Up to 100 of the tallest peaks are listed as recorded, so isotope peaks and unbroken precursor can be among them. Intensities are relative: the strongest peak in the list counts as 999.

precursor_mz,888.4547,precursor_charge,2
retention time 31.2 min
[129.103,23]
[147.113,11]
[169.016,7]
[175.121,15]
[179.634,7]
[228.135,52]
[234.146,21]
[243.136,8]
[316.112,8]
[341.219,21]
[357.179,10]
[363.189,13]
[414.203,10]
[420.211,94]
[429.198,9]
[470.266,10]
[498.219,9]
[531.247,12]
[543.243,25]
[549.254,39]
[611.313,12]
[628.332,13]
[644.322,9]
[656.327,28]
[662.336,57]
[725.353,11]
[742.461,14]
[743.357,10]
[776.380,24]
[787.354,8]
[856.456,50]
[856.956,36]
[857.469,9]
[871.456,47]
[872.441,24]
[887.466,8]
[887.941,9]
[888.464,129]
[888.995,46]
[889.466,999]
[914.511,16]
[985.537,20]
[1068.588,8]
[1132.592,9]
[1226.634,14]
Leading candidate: KELDSAM[+15.9949]AGDNAGVLLR
Confidence in the match: 90%
Molecular formula: C73H126N22O27S
Calculated monoisotopic mass: 1774.8883 Da
Error: +3.7 ppm
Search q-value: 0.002
From protein: Elongation factor Tu, mitochondrial (TUF1, P02992)
Protein's organism: Saccharomyces cerevisiae
Neutral mass: 1774.895 Da
Explained peaks:
- 175.121: y1
- 644.322: b6
- 742.461: y7
- 856.456: parent-CH4SO++
- 856.956: parent-CH4SO++ 13C
- 914.511: y9
- 985.537: y10
- 1068.588: y11-CH4SO
- 1132.592: y11

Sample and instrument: organism=Saccharomyces cerevisiae. Recorded for this sample: material: mitochondria; genotype: wild type; method: Orbitrap Exploris 480, DDA positive mode. Digestion of the proteins employed trypsin. Method used for fragmentation: HCD.